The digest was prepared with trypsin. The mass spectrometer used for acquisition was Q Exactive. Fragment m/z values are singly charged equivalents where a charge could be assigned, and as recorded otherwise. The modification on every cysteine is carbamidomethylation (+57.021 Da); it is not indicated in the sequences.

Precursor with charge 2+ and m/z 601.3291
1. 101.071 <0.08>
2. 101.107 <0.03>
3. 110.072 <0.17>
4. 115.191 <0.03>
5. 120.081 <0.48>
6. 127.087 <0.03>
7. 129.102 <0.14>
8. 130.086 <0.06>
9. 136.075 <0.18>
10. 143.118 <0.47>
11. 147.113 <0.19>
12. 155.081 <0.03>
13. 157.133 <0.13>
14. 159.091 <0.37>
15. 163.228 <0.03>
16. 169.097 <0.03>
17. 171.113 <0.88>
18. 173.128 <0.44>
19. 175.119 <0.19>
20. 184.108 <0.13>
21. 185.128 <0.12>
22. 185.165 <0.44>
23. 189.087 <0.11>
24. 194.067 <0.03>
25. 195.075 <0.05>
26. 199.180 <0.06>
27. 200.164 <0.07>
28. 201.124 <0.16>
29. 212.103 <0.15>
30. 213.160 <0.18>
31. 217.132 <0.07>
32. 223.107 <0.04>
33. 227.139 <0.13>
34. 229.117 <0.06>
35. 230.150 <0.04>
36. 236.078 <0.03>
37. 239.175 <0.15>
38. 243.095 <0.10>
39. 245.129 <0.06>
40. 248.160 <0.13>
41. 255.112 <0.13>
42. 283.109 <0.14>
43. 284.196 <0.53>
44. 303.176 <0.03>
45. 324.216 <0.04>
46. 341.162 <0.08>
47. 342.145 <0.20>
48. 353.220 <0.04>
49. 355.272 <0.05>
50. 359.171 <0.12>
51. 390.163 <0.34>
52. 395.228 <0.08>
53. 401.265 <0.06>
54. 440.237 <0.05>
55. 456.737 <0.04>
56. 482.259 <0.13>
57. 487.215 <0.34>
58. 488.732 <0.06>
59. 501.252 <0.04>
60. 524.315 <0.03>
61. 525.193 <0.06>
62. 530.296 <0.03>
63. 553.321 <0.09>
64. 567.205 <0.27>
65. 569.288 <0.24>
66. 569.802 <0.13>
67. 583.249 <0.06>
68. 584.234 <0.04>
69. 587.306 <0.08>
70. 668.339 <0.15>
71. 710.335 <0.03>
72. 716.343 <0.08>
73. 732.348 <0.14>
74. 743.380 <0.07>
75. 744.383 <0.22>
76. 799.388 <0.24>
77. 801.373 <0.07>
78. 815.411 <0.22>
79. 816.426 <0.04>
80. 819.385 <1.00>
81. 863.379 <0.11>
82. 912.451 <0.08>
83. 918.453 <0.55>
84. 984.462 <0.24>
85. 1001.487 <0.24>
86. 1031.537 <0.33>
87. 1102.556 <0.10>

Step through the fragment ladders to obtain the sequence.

Given a precursor m/z of 601.3291 and a charge of 2+, the neutral mass equals 1200.644 Da.

y series, C-terminal residue first, counted from water plus a proton (19.018):
y1 147.113: +128.095 = K
y2 248.160: +101.047 = T
y3 395.228: +147.068 = F
y4 482.259: +87.031 = S
y5 569.288: +87.029 = S
y6 732.348: +163.060 = Y
y7 819.385: +87.037 = S
y8 918.453: +99.068 = V
y9 1031.537: +113.084 = L/I
Gap from the last y ion to MH+: 170.11 = a gap that fits A + V, or G + L/I (order open)

The b-ion series, read from the N-terminus, with a start of 1.007 (one proton):
b2 171.113: +170.106 = a gap that fits A + V, or G + L/I (order open)
b3 284.196: +113.083 = L/I

Combined: [gap 170.106]LVSYSSFTK. These steps give only the mass of each gap. Mass does not tell L from I, so L stands for either.

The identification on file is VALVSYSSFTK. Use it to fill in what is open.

170.106: VA, 170.106 by calculation
Calculated mass 1200.639 Da; observed 1200.644 Da.

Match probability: 99%
Ions assigned:
y1: 147.11
y2: 248.16
y3: 395.23
y4: 482.26
y5: 569.29
y6: 732.35
y7: 819.39
y8: 918.45
y9: 1031.54
b2: 171.11
b3: 284.20
y1-H2O: 129.10
y1-NH3: 130.09
y2-H2O: 230.15
y7-H2O: 801.37
a2: 143.12
AL-CO internal: 157.13
AL internal: 185.13
LV-CO internal: 185.17
LV internal: 213.16
immonium K: 101.11
immonium F: 120.08
immonium Y: 136.08